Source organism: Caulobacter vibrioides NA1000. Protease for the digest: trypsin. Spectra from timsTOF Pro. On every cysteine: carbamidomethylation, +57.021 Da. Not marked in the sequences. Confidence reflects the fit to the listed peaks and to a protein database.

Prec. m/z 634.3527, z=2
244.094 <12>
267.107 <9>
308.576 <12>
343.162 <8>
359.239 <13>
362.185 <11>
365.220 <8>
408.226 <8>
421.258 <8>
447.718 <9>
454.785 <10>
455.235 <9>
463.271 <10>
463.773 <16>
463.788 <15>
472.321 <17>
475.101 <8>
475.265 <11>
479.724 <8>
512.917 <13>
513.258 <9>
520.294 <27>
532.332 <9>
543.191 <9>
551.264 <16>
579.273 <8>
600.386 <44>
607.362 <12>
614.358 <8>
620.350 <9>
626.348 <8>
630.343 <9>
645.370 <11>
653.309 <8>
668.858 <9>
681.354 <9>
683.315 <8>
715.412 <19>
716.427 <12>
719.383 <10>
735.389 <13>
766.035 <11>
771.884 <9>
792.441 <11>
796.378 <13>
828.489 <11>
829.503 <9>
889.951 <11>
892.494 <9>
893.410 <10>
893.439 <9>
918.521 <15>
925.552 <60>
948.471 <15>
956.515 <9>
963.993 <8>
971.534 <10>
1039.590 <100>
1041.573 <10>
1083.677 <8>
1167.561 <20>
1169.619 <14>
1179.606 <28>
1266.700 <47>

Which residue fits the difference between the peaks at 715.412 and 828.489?
Spacing 113.077 -> leucine or isoleucine (L/I), residue mass 113.084.

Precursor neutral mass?
It is 1266.691 Da, since (m/z − 1.00728) × 2 gives that value.

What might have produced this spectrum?
VENPIDQIIAR, 0.99

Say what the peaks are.
b(3)	343.162
y(3)	359.239
y(8)(2+)	463.271
y(4)	472.321
y(9)(2+)	520.294
y(5)	600.386
y(6)	715.412
b(7)	796.378
y(7)	828.489
y(8)	925.552
y(9)	1039.590

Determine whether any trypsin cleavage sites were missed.
There are none.

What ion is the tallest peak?
m/z 1039.590 is assigned as y(9), that is, the last 9 residues (NPIDQIIAR), charge 1+.